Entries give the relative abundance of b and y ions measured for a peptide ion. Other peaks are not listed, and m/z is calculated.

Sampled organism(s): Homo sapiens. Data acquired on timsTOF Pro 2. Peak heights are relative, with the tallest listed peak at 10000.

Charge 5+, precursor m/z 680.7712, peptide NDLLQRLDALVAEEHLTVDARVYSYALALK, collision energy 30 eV
(230.077) 7808 (b2+)
(343.161) 4902 (b3+)
(456.245) 3613 (b4+)
(484.762) 10000 (b8++)
(520.280) 6387 (b9++)
(584.304) 6646 (b5+)
(627.864) 7354 (y11++)
(685.377) 4128 (y12++)
(734.912) 7031 (y13++)
(740.405) 7612 (b6+)
(785.435) 3354 (y14++)
(910.507) 645 (y16++)
(975.028) 5547 (y17++)
(1039.549) 6260 (y18++)
(1039.553) 3872 (b9+)
(1075.068) 4451 (y19++)
(1181.144) 581 (y21++)

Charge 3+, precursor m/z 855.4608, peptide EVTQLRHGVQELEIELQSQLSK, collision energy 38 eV
(234.145) 8667 (y2+)
(458.225) 9702 (b4+)
(461.249) 10000 (b8++)
(475.287) 6963 (y4+)
(510.783) 7188 (b9++)
(562.320) 2074 (y5+)
(574.812) 9927 (b10++)
(587.819) 7407 (y10++)
(639.333) 6963 (b11++)
(690.378) 7261 (y6+)
(695.875) 7261 (b12++)
(760.397) 8149 (b13++)
(772.912) 8594 (y13++)
(803.462) 741 (y7+)
(816.939) 10000 (b14++)
(864.469) 4221 (b7+)
(881.460) 8442 (b15++)
(932.505) 6147 (y8+)
(938.002) 6147 (b16++)
(997.537) 6665 (y17++)
(1002.031) 7480 (b17++)
(1020.559) 7407 (b9+)
(1045.547) 6963 (b18++)
(1045.589) 3333 (y9+)
(1148.617) 3481 (b10+)
(1174.631) 6221 (y10+)
(1209.635) 5483 (b21++)
(1287.715) 5112 (y11+)

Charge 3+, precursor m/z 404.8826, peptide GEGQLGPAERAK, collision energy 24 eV
(218.150) 917 (y2+)
(244.093) 768 (b3+)
(336.195) 4756 (y6++)
(364.706) 5234 (y7++)
(372.151) 718 (b4+)
(374.251) 1255 (y3+)
(421.248) 3789 (y8++)
(485.235) 1065 (b5+)
(485.277) 933 (y9++)
(503.294) 3452 (y4+)
(513.788) 5493 (y10++)
(542.257) 908 (b6+)
(574.331) 4700 (y5+)
(578.309) 1346 (y11++)
(671.383) 6592 (y6+)
(728.405) 10000 (y7+)
(841.489) 4111 (y8+)

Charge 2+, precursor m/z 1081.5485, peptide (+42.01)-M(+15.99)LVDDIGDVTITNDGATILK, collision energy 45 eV
(260.197) 7246 (y2+)
(373.281) 5137 (y3+)
(474.329) 4863 (y4+)
(545.366) 7891 (y5+)
(602.387) 6880 (y6+)
(717.414) 7065 (y7+)
(745.344) 4128 (b6+)
(802.365) 6973 (b7+)
(831.457) 9907 (y8+)
(917.392) 10000 (b8+)
(932.505) 7432 (y9+)
(1016.461) 6973 (b9+)
(1045.589) 2202 (y10+)
(1117.508) 8989 (b10+)
(1146.636) 7983 (y11+)
(1230.592) 6147 (b11+)
(1245.705) 3210 (y12+)
(1360.732) 7246 (y13+)
(1417.753) 5044 (y14+)
(1530.837) 3945 (y15+)